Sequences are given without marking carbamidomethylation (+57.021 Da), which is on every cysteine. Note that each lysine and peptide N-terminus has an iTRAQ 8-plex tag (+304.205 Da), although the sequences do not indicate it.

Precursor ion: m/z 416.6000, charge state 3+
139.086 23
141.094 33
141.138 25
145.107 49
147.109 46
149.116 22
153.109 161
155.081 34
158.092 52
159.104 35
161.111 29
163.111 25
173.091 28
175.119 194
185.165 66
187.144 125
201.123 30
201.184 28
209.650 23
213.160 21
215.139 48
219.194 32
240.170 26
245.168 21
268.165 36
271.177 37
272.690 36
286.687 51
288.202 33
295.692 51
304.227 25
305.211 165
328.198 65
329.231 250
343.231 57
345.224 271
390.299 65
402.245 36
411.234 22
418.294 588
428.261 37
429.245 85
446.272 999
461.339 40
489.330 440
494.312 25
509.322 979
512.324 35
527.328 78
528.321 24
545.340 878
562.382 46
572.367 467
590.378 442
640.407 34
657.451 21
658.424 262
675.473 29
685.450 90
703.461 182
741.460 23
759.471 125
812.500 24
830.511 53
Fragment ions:
175.119 → y1 +R
288.202 → y2 +I
345.224 → y3 +G
446.272 → y4 +T
545.340 → y5 +V
658.424 → y6 +L
759.471 → y7 +T
830.511 → y8 +A
418.294 → b1 +L
489.330 → b2 +A
590.378 → b3 +T
703.461 → b4 +L
158.092 → y1-17
271.177 → y2-17
328.198 → y3-17
428.261 → y4-18
429.245 → y4-17
527.328 → y5-18
640.407 → y6-18
741.460 → y7-18
812.500 → y8-18
572.367 → b3-18
685.450 → b4-18
390.299 → a1
461.339 → a2
562.382 → a3
675.473 → a4
155.081 → internal AT-18
173.091 → internal AT
185.165 → internal LV-28
187.144 → internal TL-28
201.123 → internal VT
213.160 → internal LV
215.139 → internal TL
305.211 → whole tag
Possible peptides:
1. LATLVTGIR (90%)
Modifications: only the fixed ones; Molecular formula: C49[13C]7H102N15[15N]O15; Theoretical neutral mass: 1246.7916 Da; Mass error: -10.7 ppm; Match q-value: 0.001; Species: Phaeodactylum tricornutum; Order taken from the database: none

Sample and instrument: Biological source: Phaeodactylum tricornutum. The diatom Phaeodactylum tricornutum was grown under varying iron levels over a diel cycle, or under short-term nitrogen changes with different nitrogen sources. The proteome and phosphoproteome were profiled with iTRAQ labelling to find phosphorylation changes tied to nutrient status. Protein digestion was performed with trypsin. Source instrument: LTQ Orbitrap Velos.